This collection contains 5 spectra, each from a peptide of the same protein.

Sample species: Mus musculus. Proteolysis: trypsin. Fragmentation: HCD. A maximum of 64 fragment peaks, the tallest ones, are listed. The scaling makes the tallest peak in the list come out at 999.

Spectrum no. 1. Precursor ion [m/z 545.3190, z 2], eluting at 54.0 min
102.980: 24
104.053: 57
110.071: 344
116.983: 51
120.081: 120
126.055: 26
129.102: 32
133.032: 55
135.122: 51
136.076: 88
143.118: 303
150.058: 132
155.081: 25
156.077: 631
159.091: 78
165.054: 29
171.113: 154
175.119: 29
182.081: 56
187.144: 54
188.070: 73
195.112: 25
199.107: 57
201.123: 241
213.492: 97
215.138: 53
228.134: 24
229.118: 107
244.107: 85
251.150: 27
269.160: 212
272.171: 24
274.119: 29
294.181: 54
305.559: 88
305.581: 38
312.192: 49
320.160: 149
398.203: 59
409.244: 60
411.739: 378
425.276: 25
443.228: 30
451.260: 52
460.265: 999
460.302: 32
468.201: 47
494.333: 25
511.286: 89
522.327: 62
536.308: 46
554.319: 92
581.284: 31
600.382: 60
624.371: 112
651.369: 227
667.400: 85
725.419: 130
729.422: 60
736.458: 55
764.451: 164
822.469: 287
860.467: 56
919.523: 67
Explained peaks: 110.071: immonium H; 143.118: a2; 156.077: y1; 171.113: b2; 187.144: TL-CO internal; 195.112: PP internal; 199.107: PT internal; 215.138: TL internal; 251.150: y2-H2O; 269.160: y2; 294.181: PTL-H2O internal; 312.192: PTL internal; 398.203: y3; 409.244: LPPT internal; 411.739: y7++; 425.276: PTLL internal; 451.260: y8-H2O++; 460.265: y8++; 511.286: y4; 522.327: PPTLL internal; 536.308: parent-H2O++; 554.319: PTLLE internal; 624.371: y5; 651.369: PPTLLE internal; 667.400: PTLLEL internal; 725.419: y6; 822.469: y7; 919.523: y8
Possible identities:
- GLPPTLLELH - very strong

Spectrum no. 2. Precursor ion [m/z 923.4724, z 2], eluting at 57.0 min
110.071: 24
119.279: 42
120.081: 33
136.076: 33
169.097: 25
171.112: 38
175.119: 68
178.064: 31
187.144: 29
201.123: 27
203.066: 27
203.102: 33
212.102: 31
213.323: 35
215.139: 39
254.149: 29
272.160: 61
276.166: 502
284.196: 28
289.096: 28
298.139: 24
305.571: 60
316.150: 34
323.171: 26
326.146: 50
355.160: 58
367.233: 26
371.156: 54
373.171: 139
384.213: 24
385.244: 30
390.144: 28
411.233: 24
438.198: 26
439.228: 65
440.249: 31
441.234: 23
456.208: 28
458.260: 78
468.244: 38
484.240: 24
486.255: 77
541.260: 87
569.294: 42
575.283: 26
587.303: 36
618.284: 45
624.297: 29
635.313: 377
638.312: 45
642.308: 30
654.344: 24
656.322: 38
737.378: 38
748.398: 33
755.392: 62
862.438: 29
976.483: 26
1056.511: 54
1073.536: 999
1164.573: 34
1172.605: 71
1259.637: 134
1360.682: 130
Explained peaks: 120.081: immonium F; 171.112: LG internal; 175.119: y1; 187.144: LT-CO internal; 203.066: b2; 212.102: PN internal; 215.139: LT internal; 254.149: GLT-H2O internal; 272.160: GLT internal; 276.166: y2; 284.196: LGL internal; 298.139: b3-H2O; 316.150: b3; 326.146: PNN internal; 355.160: b4-H2O; 373.171: b4; 385.244: LGLT internal; 439.228: PNNI internal; 458.260: a5; 468.244: b5-H2O; 486.255: b5; 569.294: b6-H2O; 587.303: b6; 618.284: y5-NH3; 635.313: y5; 656.322: b7-H2O; 748.398: y6; 755.392: b8-H2O; 862.438: y7; 976.483: y8; 1056.511: y9-NH3; 1073.536: y9; 1172.605: y10; 1259.637: y11; 1360.682: y12
Possible identities:
- SDLGLTSVPNNIPFDTR - very strong

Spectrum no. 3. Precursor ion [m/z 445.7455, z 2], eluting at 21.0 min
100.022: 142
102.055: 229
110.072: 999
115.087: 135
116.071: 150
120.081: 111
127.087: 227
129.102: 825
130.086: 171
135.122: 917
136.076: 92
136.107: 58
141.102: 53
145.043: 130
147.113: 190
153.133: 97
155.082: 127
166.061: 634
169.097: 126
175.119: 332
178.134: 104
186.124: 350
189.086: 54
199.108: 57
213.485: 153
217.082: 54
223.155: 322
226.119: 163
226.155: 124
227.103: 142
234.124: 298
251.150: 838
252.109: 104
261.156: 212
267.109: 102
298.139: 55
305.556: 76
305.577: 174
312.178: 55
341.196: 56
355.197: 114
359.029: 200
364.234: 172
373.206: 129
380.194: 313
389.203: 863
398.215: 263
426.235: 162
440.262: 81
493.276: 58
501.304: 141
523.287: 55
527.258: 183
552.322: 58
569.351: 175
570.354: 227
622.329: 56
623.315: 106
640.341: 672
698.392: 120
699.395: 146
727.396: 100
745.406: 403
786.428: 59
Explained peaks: 102.055: immonium E; 110.072: immonium H; 129.102: y1-H2O; 130.086: y1-NH3; 147.113: y1; 223.155: a2; 251.150: b2; 261.156: y2; 364.234: b3; 380.194: y6-H2O++; 389.203: y6++; 398.215: y3; 493.276: b4; 527.258: y4; 622.329: y5-H2O; 623.315: y5-NH3; 640.341: y5
Possible identities:
- IHLEHNK - very strong

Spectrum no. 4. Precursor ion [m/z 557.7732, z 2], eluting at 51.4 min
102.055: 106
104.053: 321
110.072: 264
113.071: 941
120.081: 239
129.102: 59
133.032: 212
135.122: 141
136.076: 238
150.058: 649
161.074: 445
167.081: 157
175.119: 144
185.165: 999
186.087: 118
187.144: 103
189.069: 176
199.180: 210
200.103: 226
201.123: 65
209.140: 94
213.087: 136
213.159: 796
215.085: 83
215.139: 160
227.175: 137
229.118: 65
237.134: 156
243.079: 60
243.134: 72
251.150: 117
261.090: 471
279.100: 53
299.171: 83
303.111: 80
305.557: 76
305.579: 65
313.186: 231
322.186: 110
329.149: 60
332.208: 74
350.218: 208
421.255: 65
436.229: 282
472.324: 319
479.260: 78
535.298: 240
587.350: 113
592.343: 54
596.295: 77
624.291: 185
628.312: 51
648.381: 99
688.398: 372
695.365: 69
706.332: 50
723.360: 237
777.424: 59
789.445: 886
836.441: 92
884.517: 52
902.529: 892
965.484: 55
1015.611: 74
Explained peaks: 102.055: immonium E; 104.053: immonium M; 110.072: immonium H; 150.058: y1; 161.074: a2; 189.069: b2; 261.090: y2-H2O; 279.100: y2; 299.171: NAL internal; 303.111: b3; 322.186: ALH internal; 350.218: LHV internal; 421.255: ALHV internal; 436.229: NALH internal; 479.260: HVLE internal; 596.295: a6; 624.291: b6; 628.312: y5; 695.365: a7; 706.332: b7-NH3; 723.360: b7; 836.441: b8; 965.484: b9
Possible identities:
- GMNALHVLEM - very strong

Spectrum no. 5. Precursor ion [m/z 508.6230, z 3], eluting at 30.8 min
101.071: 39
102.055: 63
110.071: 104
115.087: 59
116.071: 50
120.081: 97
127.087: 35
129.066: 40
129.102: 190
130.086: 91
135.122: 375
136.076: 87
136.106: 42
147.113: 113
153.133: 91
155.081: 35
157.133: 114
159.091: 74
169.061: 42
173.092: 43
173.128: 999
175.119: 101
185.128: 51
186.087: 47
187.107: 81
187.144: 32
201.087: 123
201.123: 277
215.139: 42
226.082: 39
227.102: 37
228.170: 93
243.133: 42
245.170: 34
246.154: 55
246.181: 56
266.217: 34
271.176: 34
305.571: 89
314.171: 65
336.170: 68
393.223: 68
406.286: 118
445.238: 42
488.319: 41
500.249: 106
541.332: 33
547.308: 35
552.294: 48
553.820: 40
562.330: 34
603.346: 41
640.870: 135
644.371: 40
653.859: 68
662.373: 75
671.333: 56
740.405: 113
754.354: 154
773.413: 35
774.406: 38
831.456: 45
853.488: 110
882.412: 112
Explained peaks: 102.055: immonium E; 110.071: immonium H; 129.102: y1-H2O; 130.086: y1-NH3; 147.113: y1; 173.128: a2; 201.123: b2; 228.170: y2-H2O; 246.181: y2; 314.171: LAE internal; 488.319: y4; 553.820: y9-NH3++; 562.330: y9++; 603.346: y5; 653.859: y11-NH3++; 662.373: y11++; 740.405: y6; 853.488: y7
Possible identities:
- SLAELR(cit)IHDNKVK - strong

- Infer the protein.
  Asporin (Aspn, Q99MQ4).

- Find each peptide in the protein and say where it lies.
  SDLGLTSVPNNIPFDTR (82-98), SLAELRIHDNKVK (165-177), GMNALHVLEM (186-195), GLPPTLLELH (231-240), IHLEHNK (287-293).

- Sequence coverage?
  15% coverage, from 57 of 373 residues.